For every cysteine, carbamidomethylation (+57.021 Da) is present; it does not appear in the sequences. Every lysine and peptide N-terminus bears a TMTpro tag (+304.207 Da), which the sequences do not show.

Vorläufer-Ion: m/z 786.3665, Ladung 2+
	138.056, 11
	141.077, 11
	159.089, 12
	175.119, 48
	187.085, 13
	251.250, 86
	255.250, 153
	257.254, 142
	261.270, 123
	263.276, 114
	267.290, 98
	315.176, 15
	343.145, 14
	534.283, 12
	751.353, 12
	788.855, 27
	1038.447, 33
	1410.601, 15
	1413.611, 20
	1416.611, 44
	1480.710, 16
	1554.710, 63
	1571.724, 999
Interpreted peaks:
| m/z | ion |
|---|---|
| 175.119 | y1 +R |
| 751.353 | y6 |
| 1038.447 | y9 +GTE |
| 534.283 | b2 +ND |
| 1571.724 | precursor |
Interpretation: NDGTESVCTER
Est. probability: 90%
Elemental formula: C55[13C]7H103N17[15N]2O26S
Monoisotopic mass: 1570.7218 Da
Precursor error: -2.1 ppm
Explained intensity: 53%
Backbone bonds with an ion: 3 of 10
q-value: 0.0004
Protein: General transcription factor 3C polypeptide 5 isoform X5 (Gtf3c5, A0A9J7JMF5)
Taxon: Cricetulus griseus
Observed mass: 1570.718 Da
Residues the ladder does not order: N1-D2, G3-E5, S6-E10

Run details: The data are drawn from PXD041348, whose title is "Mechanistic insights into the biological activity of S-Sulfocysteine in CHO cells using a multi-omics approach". Organism of origin: Cricetulus griseus. Experimental condition: run type: fraction series; strain: CHO-K1 GS; material: cells; extract: tryptic peptides, high pH reversed-phase fraction; fraction: fraction 1. Proteins were proteolysed with trypsin. Tandem mass spectra were obtained on timsTOF Pro.